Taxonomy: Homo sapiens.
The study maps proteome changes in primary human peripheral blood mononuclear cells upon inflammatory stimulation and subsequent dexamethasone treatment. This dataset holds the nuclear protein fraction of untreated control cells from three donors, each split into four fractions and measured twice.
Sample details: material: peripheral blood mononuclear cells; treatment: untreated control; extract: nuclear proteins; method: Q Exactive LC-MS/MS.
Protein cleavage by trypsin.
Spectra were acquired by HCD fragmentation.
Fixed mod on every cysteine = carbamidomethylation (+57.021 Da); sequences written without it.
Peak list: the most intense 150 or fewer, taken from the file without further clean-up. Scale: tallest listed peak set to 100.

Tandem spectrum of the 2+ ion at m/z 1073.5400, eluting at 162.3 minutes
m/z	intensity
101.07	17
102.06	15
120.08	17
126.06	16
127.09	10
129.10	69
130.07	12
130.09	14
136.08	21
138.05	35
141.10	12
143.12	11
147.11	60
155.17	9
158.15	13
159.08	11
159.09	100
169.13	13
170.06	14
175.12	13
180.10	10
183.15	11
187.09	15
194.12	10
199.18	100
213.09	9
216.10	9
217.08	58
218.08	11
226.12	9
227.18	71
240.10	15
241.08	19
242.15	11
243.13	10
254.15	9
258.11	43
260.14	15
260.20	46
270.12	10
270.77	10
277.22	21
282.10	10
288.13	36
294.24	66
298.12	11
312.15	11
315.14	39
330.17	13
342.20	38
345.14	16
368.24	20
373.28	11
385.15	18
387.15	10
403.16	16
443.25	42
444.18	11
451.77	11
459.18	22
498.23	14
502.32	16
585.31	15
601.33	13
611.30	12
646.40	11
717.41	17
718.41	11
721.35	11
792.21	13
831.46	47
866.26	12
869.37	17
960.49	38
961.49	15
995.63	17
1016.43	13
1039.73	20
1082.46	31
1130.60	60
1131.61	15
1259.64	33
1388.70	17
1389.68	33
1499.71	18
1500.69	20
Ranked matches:
1. ILDTWQEEGIENSQEILK as its M+1 isotope	90%
Theoretical neutral mass: 2144.0637 Da; Intensity explained: 50%; Species: Homo sapiens; Neutral mass: 2145.065 Da (M+1 peak); Order taken from the database: W5-Q6, G9-I10, S13-Q14
Ions assigned:
ion	m/z
immonium Q	101.07
immonium E	102.06
y(1)-H2O	129.10
y(1)-NH3	130.09
y(1)	147.11
immonium W	159.09
a(2)	199.18
b(2)	227.18
y(2)	260.20
b(3)	342.20
int SQE	345.14
y(3)	373.28
int DTW-H2O	385.15
int QEE	387.15
int DTW	403.16
b(4)	443.25
int WQE	444.18
int ENSQ	459.18
y(4)	502.32
y(6)	717.41
y(6) iso1	718.41
y(7)	831.46
y(8)	960.49
y(8) iso1	961.49
y(10)	1130.60
y(10) iso1	1131.61
y(11)	1259.64
y(12)	1388.70
y(13)-NH3	1499.71